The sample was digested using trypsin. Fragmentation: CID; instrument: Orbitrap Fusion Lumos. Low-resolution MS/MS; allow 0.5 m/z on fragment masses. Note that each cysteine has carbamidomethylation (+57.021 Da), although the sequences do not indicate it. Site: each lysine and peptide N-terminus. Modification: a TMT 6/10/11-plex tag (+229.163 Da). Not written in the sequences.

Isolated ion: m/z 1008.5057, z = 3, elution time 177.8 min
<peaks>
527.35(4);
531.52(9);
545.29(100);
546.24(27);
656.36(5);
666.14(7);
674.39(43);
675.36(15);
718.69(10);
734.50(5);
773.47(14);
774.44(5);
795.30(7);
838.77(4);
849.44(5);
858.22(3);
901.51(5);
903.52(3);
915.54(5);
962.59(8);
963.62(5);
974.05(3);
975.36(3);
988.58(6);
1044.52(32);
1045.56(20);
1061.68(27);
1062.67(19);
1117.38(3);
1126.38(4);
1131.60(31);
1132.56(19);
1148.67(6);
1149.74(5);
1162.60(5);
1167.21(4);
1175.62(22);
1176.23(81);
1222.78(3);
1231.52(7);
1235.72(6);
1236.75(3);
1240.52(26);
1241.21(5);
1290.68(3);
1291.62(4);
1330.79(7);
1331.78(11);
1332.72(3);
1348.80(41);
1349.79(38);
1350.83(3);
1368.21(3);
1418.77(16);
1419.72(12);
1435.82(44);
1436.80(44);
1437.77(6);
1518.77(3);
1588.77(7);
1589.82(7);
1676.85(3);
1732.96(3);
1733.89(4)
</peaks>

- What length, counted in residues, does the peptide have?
  Length: 26 residues.

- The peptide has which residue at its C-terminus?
  It is arginine (R).

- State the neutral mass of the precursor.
  3022.495 Da, found by subtracting 1.00728 from the m/z and multiplying the difference by 3.

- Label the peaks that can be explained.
  y5-H2O at 527.35; b7 2+ at 531.52; y5 at 545.29; y5 13C at 546.24; y6-H2O at 656.36; y6 at 674.39; y6 13C at 675.36; b11 2+ at 718.69; b4 at 734.50; y7 at 773.47; y7 13C at 774.44; b5 at 849.44; b14-H2O 2+ at 858.22; y8 at 901.51; b6 at 962.59; b6 13C at 963.62; y9 at 988.58; b7 at 1061.68; b7 13C at 1062.67; b19 2+ at 1126.38; b8-NH3 at 1131.60; b8-NH3 13C at 1132.56; b8 at 1148.67; b8 13C at 1149.74; y11 at 1162.60; b20 2+ at 1175.62; b9 at 1235.72; b9 13C at 1236.75; b21 2+ at 1240.52; y12 at 1291.62; b10-H2O at 1330.79; b10-NH3 at 1331.78; b10-NH3 13C at 1332.72; b10 at 1348.80; b10 13C at 1349.79; b11-NH3 at 1418.77; b11-NH3 13C at 1419.72; b11 at 1435.82; b11 13C at 1436.80; y15 at 1588.77; y15 13C at 1589.82; b14 at 1732.96; b14 13C at 1733.89

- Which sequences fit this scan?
  QNYVDLVSSLSPSLESSSQVEPGTDR
Estimated confidence: 99%

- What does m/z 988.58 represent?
  Identity of m/z 988.58: y9 - the last 9 residues (SQVEPGTDR), charge 1+.